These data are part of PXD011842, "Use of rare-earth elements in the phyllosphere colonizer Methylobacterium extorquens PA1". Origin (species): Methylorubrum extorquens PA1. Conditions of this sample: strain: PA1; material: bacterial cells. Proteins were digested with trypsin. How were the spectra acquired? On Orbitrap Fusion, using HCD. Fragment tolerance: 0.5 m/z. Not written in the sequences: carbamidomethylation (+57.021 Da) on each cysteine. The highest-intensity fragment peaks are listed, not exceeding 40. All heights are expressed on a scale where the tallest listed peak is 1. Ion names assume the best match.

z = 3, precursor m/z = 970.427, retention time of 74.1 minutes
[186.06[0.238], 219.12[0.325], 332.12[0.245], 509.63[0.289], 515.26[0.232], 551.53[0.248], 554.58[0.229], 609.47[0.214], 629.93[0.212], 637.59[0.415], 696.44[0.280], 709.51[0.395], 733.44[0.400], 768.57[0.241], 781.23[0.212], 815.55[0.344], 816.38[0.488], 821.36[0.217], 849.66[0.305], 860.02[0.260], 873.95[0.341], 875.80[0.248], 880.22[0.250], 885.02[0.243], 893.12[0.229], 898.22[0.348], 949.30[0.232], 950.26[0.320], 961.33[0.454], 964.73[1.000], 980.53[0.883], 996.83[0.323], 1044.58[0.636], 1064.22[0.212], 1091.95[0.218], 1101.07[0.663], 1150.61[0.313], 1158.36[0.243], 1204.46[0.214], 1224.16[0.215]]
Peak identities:
637.59 y5
696.44 y11²⁺
980.53 y16²⁺
1044.58 y17²⁺ +K
1101.07 y18²⁺ +L
1150.61 y19²⁺ +V
1224.16 y20²⁺ +F
816.38 y20³⁺
860.02 y21³⁺ +M
219.12 b2 +SM
332.12 b3 +L
709.51 b6 +MFV
1091.95 y18-H2O²⁺
964.73 parent-H2O³⁺
Candidates:
1) SMLMFVLKPVENEDEDEEHSDMER [0.90]
Calculated mass: 2908.2565 Da
Share of listed intensity explained: 47%
Bond coverage: 9 of 23
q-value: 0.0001
Protein match: Glycogen debranching enzyme (glgX, A0A1S1P9I3)
Position in protein: 710-733
Neutral mass: 2908.259 Da